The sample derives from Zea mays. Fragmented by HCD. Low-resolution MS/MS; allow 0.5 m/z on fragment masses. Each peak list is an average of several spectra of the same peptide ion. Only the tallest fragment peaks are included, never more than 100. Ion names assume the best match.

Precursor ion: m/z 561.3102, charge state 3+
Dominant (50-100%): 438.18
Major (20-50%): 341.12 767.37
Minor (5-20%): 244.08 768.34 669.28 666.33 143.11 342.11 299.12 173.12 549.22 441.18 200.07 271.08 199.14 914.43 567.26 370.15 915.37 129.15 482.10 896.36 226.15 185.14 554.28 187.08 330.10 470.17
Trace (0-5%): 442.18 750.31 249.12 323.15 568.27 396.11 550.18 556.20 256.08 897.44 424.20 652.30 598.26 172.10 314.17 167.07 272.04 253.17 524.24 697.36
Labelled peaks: 244.08: y2; 341.12: y3; 438.18: y4; 567.26: y5; 666.33: y6; 767.37: y7; 914.43: y8; 299.12: b3; 370.15: b4; 441.18: b5; 554.28: b6; 669.28: b7; 226.15: y2-H2O; 323.15: y3-H2O; 424.20: b5-NH3; 652.30: b7-NH3; 143.11: a2; 271.08: a3; 549.22: y5-H2O or b11-H2O^2; 568.27: y5 M+1
Assignment: VAQAALDVFTVEPPPK
Probability: 99%
Monoisotopic mass: 1680.9087 Da
Order not fixed by the main ion series: V1-Q3, P15-K16